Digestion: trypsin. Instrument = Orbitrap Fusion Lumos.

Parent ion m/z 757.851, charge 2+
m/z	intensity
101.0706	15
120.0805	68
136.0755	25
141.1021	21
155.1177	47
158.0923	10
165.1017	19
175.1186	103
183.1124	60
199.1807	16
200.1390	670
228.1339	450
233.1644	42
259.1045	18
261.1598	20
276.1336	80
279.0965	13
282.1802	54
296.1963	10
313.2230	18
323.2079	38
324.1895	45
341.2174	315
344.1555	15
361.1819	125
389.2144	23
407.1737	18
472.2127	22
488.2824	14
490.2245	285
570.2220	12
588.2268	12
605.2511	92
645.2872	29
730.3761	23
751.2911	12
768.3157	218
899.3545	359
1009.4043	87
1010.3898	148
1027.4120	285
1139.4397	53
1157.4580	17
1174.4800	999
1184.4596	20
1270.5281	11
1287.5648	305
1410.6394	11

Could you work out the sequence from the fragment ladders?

Neutral mass 1513.687 Da (precursor m/z 757.851, 2+).

y ions: C-terminus first, starting mass water plus a proton (19.018):
y1 175.1186: +156.1008 = R
y(n) 361.1819: +186.0633 = possibly W, or A + D, or E + G
y(n) 490.2245: +129.0426 = E
y(n) 605.2511: +115.0266 = D
y(n) 768.3157: +163.0646 = Y
y(n) 899.3545: +131.0388 = M
y(n) 1027.4120: +128.0575 = Q
y(n) 1174.4800: +147.0680 = F
y(n) 1287.5648: +113.0848 = L/I
The whole peptide (MH+) lies 227.13 above the last y ion, matching possibly A + R, or L/I + N, or Q + V

b ions, from the N-terminus, starting at a proton (1.007):
b2 228.1339: +227.1266 = possibly A + R, or L/I + N, or Q + V
b3 341.2174: +113.0835 = L/I
b4 488.2824: +147.0650 = F

Together the steps give <gap 227.1266>LFQMYDE<gap 186.0633>R, with each open stretch written as its mass. L stands for leucine or isoleucine, which have the same mass.

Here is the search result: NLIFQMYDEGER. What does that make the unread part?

227.1266: NL, 227.127 by calculation
186.0633: GE, 186.064 by calculation
The whole peptide comes to 1513.687 Da, against 1513.687 measured.

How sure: 0.99
Assigned peaks:
y1 +R 175.1186
y3 +GE 361.1819
y4 +E 490.2245
y5 +D 605.2511
y6 +Y 768.3157
y7 +M 899.3545
y8 +Q 1027.4120
y9 +F 1174.4800
y10 +I 1287.5648
b2 +NL 228.1339
b3 +I 341.2174
b4 +F 488.2824
y1-NH3 158.0923
y3-NH3 344.1555
y4-H2O 472.2127
y5-NH3 588.2268
y6-NH3 751.2911
y8-H2O 1009.4043
y8-NH3 1010.3898
y9-NH3 1157.4580
y10-NH3 1270.5281
b3-H2O 323.2079
b3-NH3 324.1895
a2 200.1390
a3 313.2230
int(IF-CO) 233.1644
int(IF) 261.1598
int(FQ) 276.1336
int(YD) 279.0965
int(IFQ) 389.2144
int(FQM) 407.1737
Imm-Q 101.0706
Imm-F 120.0805
Imm-Y 136.0755